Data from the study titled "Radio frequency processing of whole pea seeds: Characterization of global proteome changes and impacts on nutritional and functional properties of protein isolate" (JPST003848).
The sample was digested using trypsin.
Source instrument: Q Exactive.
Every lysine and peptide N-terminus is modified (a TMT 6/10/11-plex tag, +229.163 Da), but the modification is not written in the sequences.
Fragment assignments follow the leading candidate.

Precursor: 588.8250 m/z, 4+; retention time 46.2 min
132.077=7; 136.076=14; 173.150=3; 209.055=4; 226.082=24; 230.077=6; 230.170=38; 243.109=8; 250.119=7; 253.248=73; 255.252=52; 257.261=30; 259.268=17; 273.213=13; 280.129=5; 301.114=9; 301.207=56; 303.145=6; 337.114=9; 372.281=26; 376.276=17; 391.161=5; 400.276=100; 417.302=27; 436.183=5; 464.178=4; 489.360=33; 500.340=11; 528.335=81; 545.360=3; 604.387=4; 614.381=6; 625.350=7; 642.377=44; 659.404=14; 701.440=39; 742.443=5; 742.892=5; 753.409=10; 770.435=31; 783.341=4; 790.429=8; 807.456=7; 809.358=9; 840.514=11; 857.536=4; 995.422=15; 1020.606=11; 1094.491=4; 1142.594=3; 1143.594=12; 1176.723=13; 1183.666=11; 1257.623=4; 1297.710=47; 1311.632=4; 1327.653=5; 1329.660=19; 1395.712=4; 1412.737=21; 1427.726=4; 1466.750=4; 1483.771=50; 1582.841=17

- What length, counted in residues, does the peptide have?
  The peptide is 16 residues long.

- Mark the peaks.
  376.276 (y(1) +K), 489.360 (y(2) +L), 604.387 (y(3) +D), 701.440 (y(4) +P), 857.536 (y(5) +R), 1020.606 (y(6) +Y), 1183.666 (y(7) +Y), 1297.710 (y(8) +N), 1412.737 (y(9) +D), 1483.771 (y(10) +A), 1582.841 (y(11) +V), 301.207 (b(1) +A), 400.276 (b(2) +V), 528.335 (b(3) +Q), 642.377 (b(4) +N), 770.435 (b(5) +Q), 840.514 (y(5)-NH3), 1395.712 (y(9)-NH3), 1466.750 (y(10)-NH3), 625.350 (b(4)-NH3), 753.409 (b(5)-NH3), 273.213 (a(1)), 372.281 (a(2)), 500.340 (a(3)), 614.381 (a(4)), 742.443 (a(5)), 230.077 (int DN), 243.109 (int QN), 301.114 (int ADN), 464.178 (int ADNY), 136.076 (imm Y), 230.170 (whole tag)

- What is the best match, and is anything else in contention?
  AVQNQVADNYYRPDLK
How sure: 99%